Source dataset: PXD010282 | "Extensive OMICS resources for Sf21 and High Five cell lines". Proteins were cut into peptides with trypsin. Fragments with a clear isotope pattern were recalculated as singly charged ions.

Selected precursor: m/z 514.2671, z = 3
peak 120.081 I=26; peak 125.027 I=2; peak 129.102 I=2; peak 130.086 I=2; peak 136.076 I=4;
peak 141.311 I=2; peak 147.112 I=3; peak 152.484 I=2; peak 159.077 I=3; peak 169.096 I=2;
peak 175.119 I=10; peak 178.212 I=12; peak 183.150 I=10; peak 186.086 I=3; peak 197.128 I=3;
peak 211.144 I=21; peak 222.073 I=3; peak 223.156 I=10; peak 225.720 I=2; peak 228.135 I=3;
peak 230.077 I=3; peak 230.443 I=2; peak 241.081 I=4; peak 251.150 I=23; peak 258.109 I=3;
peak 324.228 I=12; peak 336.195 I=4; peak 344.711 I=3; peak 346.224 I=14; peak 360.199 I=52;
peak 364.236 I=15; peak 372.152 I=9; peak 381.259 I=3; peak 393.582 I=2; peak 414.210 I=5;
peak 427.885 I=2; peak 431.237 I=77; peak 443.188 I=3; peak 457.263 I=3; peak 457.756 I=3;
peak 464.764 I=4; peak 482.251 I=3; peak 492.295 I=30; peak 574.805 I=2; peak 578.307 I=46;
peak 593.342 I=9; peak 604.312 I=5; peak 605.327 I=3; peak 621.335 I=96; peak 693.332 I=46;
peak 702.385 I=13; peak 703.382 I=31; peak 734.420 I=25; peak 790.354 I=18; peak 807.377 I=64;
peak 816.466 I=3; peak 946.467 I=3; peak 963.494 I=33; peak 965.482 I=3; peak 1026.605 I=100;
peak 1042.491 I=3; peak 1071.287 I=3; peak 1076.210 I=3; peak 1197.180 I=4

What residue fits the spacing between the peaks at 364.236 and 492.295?
The peaks are 128.059 apart, matching glutamine (Q) with residue mass 128.059.

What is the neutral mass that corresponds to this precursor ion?
1539.779 Da, i.e. (m/z − 1.00728) × 3.

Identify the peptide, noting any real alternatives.
  HLLQELNDFAGQR, probability 99%

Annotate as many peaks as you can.
175.119 -> y_1 +R, 360.199 -> y_3 +GQ, 431.237 -> y_4 +A, 578.307 -> y_5 +F, 693.332 -> y_6 +D, 807.377 -> y_7 +N, 251.150 -> b_2 +HL, 364.236 -> b_3 +L, 492.295 -> b_4 +Q, 621.335 -> b_5 +E, 734.420 -> b_6 +L, 963.494 -> b_8 +ND, 482.251 -> b_8^2, 414.210 -> y_4-NH3, 790.354 -> y_7-NH3, 346.224 -> b_3-H2O, 604.312 -> b_5-NH3, 946.467 -> b_8-NH3, 223.156 -> a_2, 593.342 -> a_5, 186.086 -> int. GQ, 228.135 -> int. LN, 230.077 -> int. ND, 258.109 -> int. QE, 120.081 -> Imm-F